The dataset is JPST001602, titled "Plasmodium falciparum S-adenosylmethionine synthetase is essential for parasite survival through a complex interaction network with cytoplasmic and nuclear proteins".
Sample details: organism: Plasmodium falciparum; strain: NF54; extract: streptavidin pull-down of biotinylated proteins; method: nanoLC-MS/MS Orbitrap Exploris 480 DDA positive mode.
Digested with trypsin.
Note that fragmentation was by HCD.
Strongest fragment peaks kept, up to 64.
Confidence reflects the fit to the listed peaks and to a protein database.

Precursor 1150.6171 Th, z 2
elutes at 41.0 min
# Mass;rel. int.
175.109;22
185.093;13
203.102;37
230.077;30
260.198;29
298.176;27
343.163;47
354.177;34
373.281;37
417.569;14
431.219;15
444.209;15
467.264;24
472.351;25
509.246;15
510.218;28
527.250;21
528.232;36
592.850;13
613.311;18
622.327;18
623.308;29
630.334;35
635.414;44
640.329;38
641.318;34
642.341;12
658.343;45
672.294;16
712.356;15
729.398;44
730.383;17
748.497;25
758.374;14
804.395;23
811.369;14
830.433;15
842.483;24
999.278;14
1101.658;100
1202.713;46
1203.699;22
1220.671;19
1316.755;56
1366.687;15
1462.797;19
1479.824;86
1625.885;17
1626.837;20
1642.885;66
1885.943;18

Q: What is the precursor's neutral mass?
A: M = (m/z − 1.00728) × 2 = 2299.220 Da.

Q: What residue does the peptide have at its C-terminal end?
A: Lysine [K].

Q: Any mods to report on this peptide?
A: No.

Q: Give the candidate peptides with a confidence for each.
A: TTIDNLYYNTPQQLYVILK - secure, 99%

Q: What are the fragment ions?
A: 260.20: y2, 373.28: y3, 472.35: y4, 635.41: y5, 748.50: y6, 1101.66: y9, 1202.71: y10, 1316.76: y11, 1479.82: y12, 1642.89: y13, 203.10: b2, 431.22: b4, 658.34: b6, 592.85: y10-H2O^2, 1462.80: y12-NH3, 1625.89: y13-NH3, 185.09: b2-H2O, 298.18: b3-H2O, 527.25: b5-H2O, 528.23: b5-NH3, 640.33: b6-H2O, 641.32: b6-NH3, 175.11: a2, 230.08: int. DN, 343.16: int. IDN, 354.18: int. PQQ, 444.21: int. TIDN, 467.26: int. PQQL, 729.40: int. PQQLYV